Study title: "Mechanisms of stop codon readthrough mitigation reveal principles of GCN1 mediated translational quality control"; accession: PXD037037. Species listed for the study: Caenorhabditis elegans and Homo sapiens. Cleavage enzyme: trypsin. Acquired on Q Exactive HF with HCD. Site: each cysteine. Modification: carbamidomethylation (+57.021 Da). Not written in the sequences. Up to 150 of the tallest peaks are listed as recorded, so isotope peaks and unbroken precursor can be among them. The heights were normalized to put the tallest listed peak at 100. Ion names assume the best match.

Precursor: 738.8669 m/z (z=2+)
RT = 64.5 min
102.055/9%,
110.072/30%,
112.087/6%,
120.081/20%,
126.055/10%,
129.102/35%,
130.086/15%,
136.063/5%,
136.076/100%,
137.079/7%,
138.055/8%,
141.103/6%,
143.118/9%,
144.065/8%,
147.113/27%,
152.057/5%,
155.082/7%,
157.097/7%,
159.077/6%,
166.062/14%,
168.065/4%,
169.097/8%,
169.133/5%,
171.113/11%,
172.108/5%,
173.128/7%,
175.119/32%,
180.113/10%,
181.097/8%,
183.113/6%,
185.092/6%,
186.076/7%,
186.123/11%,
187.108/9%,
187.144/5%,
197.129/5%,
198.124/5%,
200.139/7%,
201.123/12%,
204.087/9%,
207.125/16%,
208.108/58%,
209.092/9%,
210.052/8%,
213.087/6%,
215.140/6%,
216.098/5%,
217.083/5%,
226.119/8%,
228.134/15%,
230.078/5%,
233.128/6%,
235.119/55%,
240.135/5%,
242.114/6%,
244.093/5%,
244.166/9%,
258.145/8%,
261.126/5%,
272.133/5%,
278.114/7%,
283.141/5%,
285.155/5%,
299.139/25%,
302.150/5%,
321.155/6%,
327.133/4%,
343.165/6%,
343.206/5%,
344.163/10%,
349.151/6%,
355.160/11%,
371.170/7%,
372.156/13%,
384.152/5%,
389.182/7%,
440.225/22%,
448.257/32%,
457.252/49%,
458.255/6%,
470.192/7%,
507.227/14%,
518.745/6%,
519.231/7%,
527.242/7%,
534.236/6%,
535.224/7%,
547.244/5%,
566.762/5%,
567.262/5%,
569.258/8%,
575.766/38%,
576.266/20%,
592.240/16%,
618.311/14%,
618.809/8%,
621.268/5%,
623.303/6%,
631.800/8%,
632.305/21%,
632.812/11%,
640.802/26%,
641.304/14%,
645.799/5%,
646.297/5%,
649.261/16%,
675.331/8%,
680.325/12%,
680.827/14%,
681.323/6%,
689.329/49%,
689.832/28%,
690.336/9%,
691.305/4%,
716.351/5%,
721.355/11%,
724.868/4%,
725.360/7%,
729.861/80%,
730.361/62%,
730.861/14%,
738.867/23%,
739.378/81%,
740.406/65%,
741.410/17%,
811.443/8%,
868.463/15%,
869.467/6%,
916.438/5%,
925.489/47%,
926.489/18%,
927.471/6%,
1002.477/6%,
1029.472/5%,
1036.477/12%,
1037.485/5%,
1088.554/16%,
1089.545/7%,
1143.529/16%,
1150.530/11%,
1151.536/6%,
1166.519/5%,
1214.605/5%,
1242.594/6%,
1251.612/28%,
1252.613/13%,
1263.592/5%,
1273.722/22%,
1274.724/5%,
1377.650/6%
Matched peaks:
175.119 y1
457.252 y4
811.443 y8
868.463 y9
925.489 y10
1088.554 y11
1251.612 y12
226.119 b2
389.182 b3
272.133 y2-NH3
440.225 y4-NH3
208.108 b2-H2O
209.092 b2-NH3
371.170 b3-H2O
372.156 b3-NH3
534.236 b4-H2O
535.224 b4-NH3
592.240 b5-NH3
649.261 b6-NH3
1002.477 b10-H2O
198.124 a2
729.861 p-H2O++
738.867 p++
278.114 int YGG
283.141 int PAN
349.151 int YGGA
112.087 immonium R-NH3
136.076 immonium Y
137.079 immonium Y 13C
458.255 y4 13C
730.361 p-H2O++ 13C
730.861 p-H2O++ 13C2
869.467 y9 13C
926.489 y10 13C
1252.613 y12 13C
Candidates:
1) QPYYGGAPSVPANR | very high, 99%
Precursor error: +2.4 ppm; Intensity explained: 36%; Bonds covered: 7 of 13; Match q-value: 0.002; Taxon: Caenorhabditis elegans; Measured neutral mass: 1475.719 Da; Cleavage: one end was not made by the enzyme; Residues whose order the peaks leave open: Q1-P2, A7-V10, P11-N13